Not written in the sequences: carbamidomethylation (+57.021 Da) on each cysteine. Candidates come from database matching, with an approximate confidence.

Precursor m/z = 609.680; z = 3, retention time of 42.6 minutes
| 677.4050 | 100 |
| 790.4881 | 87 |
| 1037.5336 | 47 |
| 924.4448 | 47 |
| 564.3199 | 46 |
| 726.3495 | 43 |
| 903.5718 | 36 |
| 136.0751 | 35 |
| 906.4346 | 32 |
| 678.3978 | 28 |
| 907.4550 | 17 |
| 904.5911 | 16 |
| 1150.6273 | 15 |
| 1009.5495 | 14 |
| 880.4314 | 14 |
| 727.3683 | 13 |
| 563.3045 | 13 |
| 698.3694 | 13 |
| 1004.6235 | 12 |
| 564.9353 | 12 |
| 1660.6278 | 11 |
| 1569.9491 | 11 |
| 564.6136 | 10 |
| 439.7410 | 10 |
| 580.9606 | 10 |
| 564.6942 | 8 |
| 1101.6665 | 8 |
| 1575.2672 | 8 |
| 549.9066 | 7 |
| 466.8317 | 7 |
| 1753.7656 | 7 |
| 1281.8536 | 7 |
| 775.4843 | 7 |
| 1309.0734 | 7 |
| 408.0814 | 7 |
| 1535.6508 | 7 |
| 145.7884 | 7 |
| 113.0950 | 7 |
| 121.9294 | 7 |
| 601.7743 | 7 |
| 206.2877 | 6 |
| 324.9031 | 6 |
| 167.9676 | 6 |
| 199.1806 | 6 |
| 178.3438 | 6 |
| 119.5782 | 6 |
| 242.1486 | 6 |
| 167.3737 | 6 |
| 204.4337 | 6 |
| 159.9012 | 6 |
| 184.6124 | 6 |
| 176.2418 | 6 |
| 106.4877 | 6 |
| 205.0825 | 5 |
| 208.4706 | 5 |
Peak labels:
| m/z | ion |
|---|---|
| 564.32 | y5 |
| 677.41 | y6 +L |
| 790.49 | y7 +L |
| 903.57 | y8 +L |
| 1004.62 | y9 +T |
| 1101.67 | y10 +P |
| 726.35 | b6 |
| 924.44 | b8 +PT |
| 1037.53 | b9 +L |
| 1150.63 | b10 +L |
| 906.43 | b8-H2O |
| 136.08 | immonium Y |
Putative peptide: YSVRGYPTLLLFRGGK (90%)
Chemical formula: C86H135N23O21; Intensity explained: 58%; Backbone bonds with an ion: 6 of 15; From protein: Thioredoxin domain-containing protein 5 (TXNDC5, Q8NBS9); Measured neutral mass: 1826.018 Da

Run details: The sample was obtained from Homo sapiens. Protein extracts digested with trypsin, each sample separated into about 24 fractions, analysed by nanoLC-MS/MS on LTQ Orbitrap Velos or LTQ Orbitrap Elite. The protein sample was treated with trypsin for digestion. How were the ions fragmented? By HCD.